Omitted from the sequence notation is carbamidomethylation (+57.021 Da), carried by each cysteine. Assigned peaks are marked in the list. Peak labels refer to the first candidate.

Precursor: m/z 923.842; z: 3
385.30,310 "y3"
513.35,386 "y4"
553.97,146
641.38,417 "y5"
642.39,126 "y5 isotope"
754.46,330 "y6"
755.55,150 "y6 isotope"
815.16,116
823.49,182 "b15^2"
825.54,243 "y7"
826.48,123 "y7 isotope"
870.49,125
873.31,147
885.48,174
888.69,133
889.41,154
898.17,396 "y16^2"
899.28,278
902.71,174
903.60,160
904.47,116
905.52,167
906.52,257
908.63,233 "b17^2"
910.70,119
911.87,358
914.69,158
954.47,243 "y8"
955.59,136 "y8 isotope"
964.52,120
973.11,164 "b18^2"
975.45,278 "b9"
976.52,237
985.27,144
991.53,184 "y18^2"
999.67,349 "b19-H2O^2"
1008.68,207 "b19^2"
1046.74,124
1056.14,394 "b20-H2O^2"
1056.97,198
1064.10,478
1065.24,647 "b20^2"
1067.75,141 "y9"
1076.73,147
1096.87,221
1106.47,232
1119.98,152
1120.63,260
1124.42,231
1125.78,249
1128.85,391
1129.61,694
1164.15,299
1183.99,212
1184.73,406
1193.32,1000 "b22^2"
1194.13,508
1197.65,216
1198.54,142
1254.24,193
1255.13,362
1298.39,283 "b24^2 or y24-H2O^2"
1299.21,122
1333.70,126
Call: RVLYIGSSVPLETTEGLEAIQQPLR
P(correct): 99%
PTMs: none; Molecular formula: C123H205N33O39; Matched intensity: 43%; Bond coverage: 10 of 24; Neutral mass: 2768.504 Da; Order not shown by the fragments: R1-S7, S8-V9, P10-E15, P23-R25

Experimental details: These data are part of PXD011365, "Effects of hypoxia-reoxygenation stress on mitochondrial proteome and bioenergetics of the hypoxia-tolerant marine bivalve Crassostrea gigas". The material is from Magallana gigas. Experimental condition: material: gill mitochondria; extract: phosphoprotein-enriched mitochondrial proteins. The proteins were cleaved with trypsin. The fragment scans are low resolution (about ±0.5 m/z).